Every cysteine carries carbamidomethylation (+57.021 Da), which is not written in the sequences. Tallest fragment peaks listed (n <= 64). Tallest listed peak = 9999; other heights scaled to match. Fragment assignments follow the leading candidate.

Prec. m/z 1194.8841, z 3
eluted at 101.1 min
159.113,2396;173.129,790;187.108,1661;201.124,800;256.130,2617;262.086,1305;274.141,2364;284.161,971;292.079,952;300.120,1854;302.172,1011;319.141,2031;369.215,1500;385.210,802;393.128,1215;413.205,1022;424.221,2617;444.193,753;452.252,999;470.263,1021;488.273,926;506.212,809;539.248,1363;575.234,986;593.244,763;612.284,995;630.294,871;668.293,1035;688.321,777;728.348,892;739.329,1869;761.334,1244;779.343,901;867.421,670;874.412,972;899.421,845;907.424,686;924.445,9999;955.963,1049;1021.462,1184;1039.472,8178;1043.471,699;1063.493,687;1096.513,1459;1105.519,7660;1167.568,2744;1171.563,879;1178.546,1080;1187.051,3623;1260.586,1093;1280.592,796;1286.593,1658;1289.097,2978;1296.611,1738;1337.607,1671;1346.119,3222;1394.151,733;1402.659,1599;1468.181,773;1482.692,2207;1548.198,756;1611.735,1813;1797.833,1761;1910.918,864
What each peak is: 424.221 is y(3) +NYK, 539.248 is y(4) +D, 668.293 is y(5) +E, 739.329 is y(6) +A, 867.421 is y(7) +K, 924.445 is y(8) +G, 1039.472 is y(9) +N[+0.9840], 1167.568 is y(10) +K, 1296.611 is y(11) +E, 1482.692 is y(12) +W, 1611.735 is y(13) +E, 1797.833 is y(15) +SV, 899.421 is y(15)++, 1910.918 is y(16) +I, 955.963 is y(16)++, 1105.519 is y(19)++ +PSD, 1187.051 is y(20)++ +Y, 1260.586 is y(21)++ +F, 1289.097 is y(22)++ +G, 1346.119 is y(23)++ +N, 1402.659 is y(24)++ +I, 1468.181 is y(25)++ +M, 1548.198 is y(26)++ +C, 187.108 is b(2) +SV, 274.141 is b(3) +S, 488.273 is b(5) +LT, 779.343 is b(7) +CM, 1063.493 is b(10) +ING, 907.424 is y(8)-NH3, 1021.462 is y(9)-H2O, 1096.513 is y(19)-H2O++, 1178.546 is y(20)-NH3++, 1280.592 is y(22)-NH3++, 1337.607 is y(23)-NH3++, 1394.151 is y(24)-NH3++, 256.130 is b(3)-H2O, 369.215 is b(4)-H2O, 470.263 is b(5)-H2O, 630.294 is b(6)-H2O, 761.334 is b(7)-H2O, 874.412 is b(8)-H2O, 159.113 is a(2), 173.129 is internal-SL-CO, 201.124 is internal-SL, 262.086 is internal-TC, 284.161 is internal-SLT-H2O, 292.079 is internal-CM, 300.120 is internal-PSD, 302.172 is internal-SLT, 319.141 is internal-NGF, 393.128 is internal-TCM, 413.205 is internal-PSDI, 506.212 is internal-LTCM
Best match: SVSLTCMINGFYPSDISVEWEKN[+0.9840]GKAEDNYK
Chance of being right: 0.99
PTMs: deamidation on N23
Molecular formula: C157H236N38O54S2
Monoisotopic mass: 3581.6331 Da
Error: -0.7 ppm
Matched intensity: 91%
Bonds covered: 23 of 30
Neutral mass: 3581.630 Da
Order not fixed by the main ion series: S1-V2, L4-T5, P13-D15, S17-V18, N29-K31

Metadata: Organism: Homo sapiens. Experimental condition: strain: HEK-293T; material: cells; genotype: transient overexpression of murine AIB1 exon 5 skipped isoform (AIB1∆5); time: 24 h after transfection; treatment: pull-down with anti-AIB1 antibody; extract: AIB1 immunoprecipitate. The peptides result from digestion with trypsin. Instrument used: Orbitrap Fusion Lumos. Fragmentation used: HCD.